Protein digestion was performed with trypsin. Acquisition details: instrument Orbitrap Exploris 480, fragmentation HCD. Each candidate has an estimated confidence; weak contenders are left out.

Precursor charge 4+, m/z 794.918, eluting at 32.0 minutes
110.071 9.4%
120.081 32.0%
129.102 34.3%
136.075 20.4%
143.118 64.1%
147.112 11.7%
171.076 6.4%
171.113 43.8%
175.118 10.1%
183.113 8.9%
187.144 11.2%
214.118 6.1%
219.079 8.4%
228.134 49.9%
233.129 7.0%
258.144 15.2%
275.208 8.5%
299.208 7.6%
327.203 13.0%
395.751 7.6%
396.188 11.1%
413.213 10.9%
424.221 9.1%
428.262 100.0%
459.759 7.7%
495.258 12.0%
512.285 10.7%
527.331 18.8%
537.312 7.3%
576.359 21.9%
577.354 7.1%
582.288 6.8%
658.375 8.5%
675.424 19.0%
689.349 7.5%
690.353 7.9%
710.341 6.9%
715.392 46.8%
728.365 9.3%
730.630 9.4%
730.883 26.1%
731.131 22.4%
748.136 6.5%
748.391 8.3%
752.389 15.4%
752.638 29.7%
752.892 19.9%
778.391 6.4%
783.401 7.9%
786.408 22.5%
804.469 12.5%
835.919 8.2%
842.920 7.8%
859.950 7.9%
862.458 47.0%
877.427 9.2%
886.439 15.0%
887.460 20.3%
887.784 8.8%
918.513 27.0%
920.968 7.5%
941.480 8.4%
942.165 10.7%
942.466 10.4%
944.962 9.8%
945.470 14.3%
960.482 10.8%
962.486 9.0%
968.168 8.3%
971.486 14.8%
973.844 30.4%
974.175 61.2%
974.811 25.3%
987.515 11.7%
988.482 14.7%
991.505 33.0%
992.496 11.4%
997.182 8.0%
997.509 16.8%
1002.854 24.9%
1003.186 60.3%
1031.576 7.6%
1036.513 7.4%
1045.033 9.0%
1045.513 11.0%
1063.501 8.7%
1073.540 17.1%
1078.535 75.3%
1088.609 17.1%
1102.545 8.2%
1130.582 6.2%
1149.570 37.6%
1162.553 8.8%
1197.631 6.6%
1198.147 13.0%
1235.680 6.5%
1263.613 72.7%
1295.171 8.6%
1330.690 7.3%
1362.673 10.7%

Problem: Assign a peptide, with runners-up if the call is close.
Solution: AVSPYAGHTLSEREITQTFGLNEVGMIKK, confident

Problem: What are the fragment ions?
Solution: 110.071: immonium H; 120.081: immonium F; 129.102: y1-H2O; 136.075: immonium Y; 143.118: a2; 147.112: y1; 171.113: b2; 258.144: b3; 275.208: y2; 459.759: y8 2+; 576.359: y5; 675.424: y6; 730.630: y26 4+; 730.883: y26 4+ isotope; 731.131: y26 4+ 2nd isotope; 752.389: y27 4+; 752.638: y27 4+ isotope; 752.892: y27 4+ 2nd isotope; 804.469: y7; 918.513: y8; 920.968: b17 2+; 941.480: y25 3+; 962.486: b18-H2O 2+; 968.168: b27 3+; 971.486: b18 2+; 973.844: y26 3+; 974.175: y26 3+ isotope; 997.509: b10; 1002.854: y27 3+; 1003.186: y27 3+ isotope; 1031.576: y9; 1036.513: b19-NH3 2+; 1045.033: b19 2+; 1073.540: b20 2+; 1088.609: y10; 1197.631: y21 2+; 1235.680: y11